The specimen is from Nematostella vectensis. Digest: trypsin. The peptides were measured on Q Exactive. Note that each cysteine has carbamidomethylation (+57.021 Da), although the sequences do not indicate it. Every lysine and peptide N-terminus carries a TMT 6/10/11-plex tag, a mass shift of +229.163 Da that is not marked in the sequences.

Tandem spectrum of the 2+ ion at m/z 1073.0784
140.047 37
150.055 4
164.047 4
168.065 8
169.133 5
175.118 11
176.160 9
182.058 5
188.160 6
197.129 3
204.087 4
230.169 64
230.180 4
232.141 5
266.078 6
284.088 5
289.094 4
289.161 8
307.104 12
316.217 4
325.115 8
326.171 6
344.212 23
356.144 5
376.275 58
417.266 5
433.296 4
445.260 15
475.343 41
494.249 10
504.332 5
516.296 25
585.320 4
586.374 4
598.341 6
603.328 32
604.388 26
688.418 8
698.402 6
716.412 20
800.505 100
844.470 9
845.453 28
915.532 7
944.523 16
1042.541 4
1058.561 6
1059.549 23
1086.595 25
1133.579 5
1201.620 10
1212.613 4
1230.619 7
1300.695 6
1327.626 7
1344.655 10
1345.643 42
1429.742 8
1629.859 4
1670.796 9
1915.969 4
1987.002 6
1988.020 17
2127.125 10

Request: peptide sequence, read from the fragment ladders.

The precursor's neutral mass is 2144.142 Da, given m/z 1073.0784 and charge 2+.

y ions in order from the C-terminus, measured from water plus a proton (19.018):
y1 376.275: +357.257 = K(+229.16)
y2 475.343: +99.068 = V
y3 604.388: +129.045 = E
y5 800.505: +196.117 = tentatively P + V, order unknown
y6 915.532: +115.027 = D
y8 1086.595: +171.063 = tentatively G + N, order unknown
y9 1201.620: +115.025 = D
y10 1300.695: +99.075 = V
y11 1429.742: +129.047 = possibly E
y13 1629.859: +200.117 = tentatively L/I + S, or T + V, order unknown
Gap from the last y ion to MH+: 515.29 = an unread stretch

b fragments, read from the N-terminus, starting with one proton (1.007):
b1 344.212: +343.205 = N with the terminal +229.16
b2 445.260: +101.048 = T
b3 516.296: +71.036 = A
b4 603.328: +87.032 = S
b5 716.412: +113.084 = L/I
b6 845.453: +129.041 = possibly E
b7 944.523: +99.070 = V
b8 1059.549: +115.026 = D
b10 1230.619: +171.070 = tentatively G + N, order unknown
b11 1345.643: +115.024 = D
b(n) 1670.796: +325.153 = an unread stretch
Taking water and the last b ion from MH+ leaves 456.34 = tentatively K(+229.16) + V, order unknown

Sequence with mass gaps: NTASL{129.041}VD{171.070}D{196.117}EVK. L = Leu or Ile.

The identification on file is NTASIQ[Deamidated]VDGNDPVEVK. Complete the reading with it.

The gap of 129.041 is Q[Deamidated], calculated 129.043.
The gap of 171.070 is GN, calculated 171.064.
The gap of 196.117 is PV, calculated 196.121.
Total: 2144.137 Da calculated, 2144.142 Da from the precursor.

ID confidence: 0.99
Peak identities: 169.133 [int. PV-CO]; 197.129 [int. PV]; 230.169 [intact tag]; 316.217 [a1]; 326.171 [int. PVE]; 344.212 [b1]; 376.275 [y1]; 417.266 [a2]; 445.260 [b2]; 475.343 [y2]; 516.296 [b3]; 585.320 [b4-H2O]; 586.374 [y3-H2O]; 603.328 [b4]; 604.388 [y3]; 688.418 [a5]; 698.402 [b5-H2O]; 716.412 [b5]; 800.505 [y5]; 845.453 [b6]; 915.532 [y6]; 944.523 [b7]; 1059.549 [b8]; 1086.595 [y8]; 1201.620 [y9]; 1212.613 [b10-H2O]; 1230.619 [b10]; 1300.695 [y10]; 1327.626 [b11-H2O]; 1345.643 [b11]; 1429.742 [y11]; 1629.859 [y13]; 1670.796 [b14]